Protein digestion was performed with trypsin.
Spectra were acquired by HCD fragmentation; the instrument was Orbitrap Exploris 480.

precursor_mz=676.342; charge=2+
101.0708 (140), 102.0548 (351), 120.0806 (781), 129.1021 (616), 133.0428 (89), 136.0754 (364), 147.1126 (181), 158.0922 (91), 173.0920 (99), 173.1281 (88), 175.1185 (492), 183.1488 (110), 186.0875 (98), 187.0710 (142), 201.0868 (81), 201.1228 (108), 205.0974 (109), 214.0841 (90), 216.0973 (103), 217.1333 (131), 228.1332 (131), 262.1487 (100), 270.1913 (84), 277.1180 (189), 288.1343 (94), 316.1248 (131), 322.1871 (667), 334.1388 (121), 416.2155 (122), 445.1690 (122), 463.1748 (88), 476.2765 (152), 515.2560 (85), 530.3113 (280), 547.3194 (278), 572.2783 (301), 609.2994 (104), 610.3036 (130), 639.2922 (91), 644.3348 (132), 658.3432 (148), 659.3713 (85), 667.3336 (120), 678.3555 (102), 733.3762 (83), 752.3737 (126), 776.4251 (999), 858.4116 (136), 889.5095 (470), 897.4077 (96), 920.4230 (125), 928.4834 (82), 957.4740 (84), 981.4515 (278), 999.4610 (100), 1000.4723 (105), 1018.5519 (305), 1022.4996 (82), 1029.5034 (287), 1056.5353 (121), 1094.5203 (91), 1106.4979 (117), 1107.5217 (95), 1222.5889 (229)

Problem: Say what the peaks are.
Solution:
| m/z | ion |
|---|---|
| 175.1185 | y1 |
| 262.1487 | y2 |
| 476.2765 | y4 |
| 547.3194 | y5 |
| 776.4251 | y7 |
| 889.5095 | y8 |
| 1018.5519 | y9 |
| 187.0710 | b2 |
| 334.1388 | b3 |
| 158.0922 | y1-NH3 |
| 316.1248 | b3-H2O |
| 445.1690 | b4-H2O |
| 102.0548 | a1 |
| 667.3336 | prec-H2O(2+) |
| 173.0920 | internal AT |
| 173.1281 | internal LS-CO |
| 201.1228 | internal LS |
| 205.0974 | internal GF |
| 277.1180 | internal FE |
| 101.0708 | immonium Q |
| 120.0806 | immonium F |

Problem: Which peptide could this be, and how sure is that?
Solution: EGFELTQATLSR [0.99]
Further peaks fit a co-eluting peptide: KGAINDLMADFR (2+, m/z 675.84): y2 322.1871, y5 639.2922, y6 752.3737, b10 1029.5034, y9 1094.5203, y11 1222.5889